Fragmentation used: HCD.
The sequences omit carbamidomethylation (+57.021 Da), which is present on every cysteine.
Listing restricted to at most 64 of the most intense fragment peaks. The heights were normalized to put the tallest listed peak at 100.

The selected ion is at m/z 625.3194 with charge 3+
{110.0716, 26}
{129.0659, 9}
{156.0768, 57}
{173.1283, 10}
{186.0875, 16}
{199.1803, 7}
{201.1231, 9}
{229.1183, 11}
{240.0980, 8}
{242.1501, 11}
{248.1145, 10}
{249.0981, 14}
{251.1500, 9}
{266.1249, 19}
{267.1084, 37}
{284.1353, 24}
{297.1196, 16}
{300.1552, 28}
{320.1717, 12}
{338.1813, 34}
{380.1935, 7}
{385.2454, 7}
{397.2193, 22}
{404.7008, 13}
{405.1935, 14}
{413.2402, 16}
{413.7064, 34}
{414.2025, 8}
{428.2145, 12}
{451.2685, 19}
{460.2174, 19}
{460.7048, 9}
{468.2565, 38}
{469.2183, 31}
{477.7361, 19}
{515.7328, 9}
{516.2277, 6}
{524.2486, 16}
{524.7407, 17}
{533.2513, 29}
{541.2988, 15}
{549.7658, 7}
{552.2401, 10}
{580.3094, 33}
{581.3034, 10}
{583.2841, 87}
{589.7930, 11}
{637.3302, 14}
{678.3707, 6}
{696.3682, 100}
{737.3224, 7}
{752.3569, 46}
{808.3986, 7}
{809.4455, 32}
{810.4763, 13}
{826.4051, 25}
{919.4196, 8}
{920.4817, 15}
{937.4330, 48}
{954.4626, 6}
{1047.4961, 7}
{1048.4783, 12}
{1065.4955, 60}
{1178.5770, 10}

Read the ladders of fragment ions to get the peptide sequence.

The precursor at m/z 625.3194, charge 3+, has a neutral mass of 1872.936 Da.

y ions, from the C-terminus, starting at water plus a proton (19.018):
y1 156.0768: +137.0590 = H
y2 284.1353: +128.0585 = Q
y3 397.2193: +113.0840 = L/I
y4 468.2565: +71.0372 = A
y5 583.2841: +115.0276 = D
y6 696.3682: +113.0841 = L/I
y7 809.4455: +113.0773 = L/I
Difference between MH+ and the last y ion: 1064.50 = a gap (residues unknown)

From the N-terminus, the b series, with one proton (1.007) as its origin:
b2 201.1231: +200.1158 = possibly L/I + S, or T + V
b3 338.1813: +137.0582 = H
b4 451.2685: +113.0872 = L/I
b5 580.3094: +129.0409 = E
b6 637.3302: +57.0208 = G
b7 752.3569: +115.0267 = D
b9 937.4330: +185.0761 = possibly A + N, or G + Q
b10 1065.4955: +128.0625 = Q
b11 1178.5770: +113.0815 = L/I

The steps fix [200.1158]HLEGD[185.0761]QLLDALQH, where a mass stands for residues that they leave open. L stands for leucine or isoleucine, which have the same mass.

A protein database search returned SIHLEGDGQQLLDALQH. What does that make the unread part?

200.1158 Da is SI, whose residues add up to 200.116.
185.0761 Da is GQ, whose residues add up to 185.080.
Total: 1872.933 Da calculated, 1872.936 Da from the precursor.

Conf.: near certain, 99%
Peak assignments:
156.0768 → y1+
284.1353 → y2+
397.2193 → y3+
468.2565 → y4+
583.2841 → y5+
696.3682 → y6+
809.4455 → y7+
201.1231 → b2+
338.1813 → b3+
451.2685 → b4+
580.3094 → b5+
637.3302 → b6+
752.3569 → b7+
405.1935 → b8++
937.4330 → b9+
469.2183 → b9++
1065.4955 → b10+
533.2513 → b10++
1178.5770 → b11+
589.7930 → b11++
266.1249 → y2-H2O+
267.1084 → y2-NH3+
380.1935 → y3-NH3+
920.4817 → y8-NH3+
320.1717 → b3-H2O+
919.4196 → b9-H2O+
460.2174 → b9-H2O++
460.7048 → b9-NH3++
1048.4783 → b10-NH3+
524.2486 → b10-H2O++
524.7407 → b10-NH3++
173.1283 → a2+
186.0875 → int(GQ)
229.1183 → int(LD)
242.1501 → int(QL)
251.1500 → int(IH)
300.1552 → int(LEG)
413.2402 → int(LLDA)
428.2145 → int(DALQ)
110.0716 → imm. H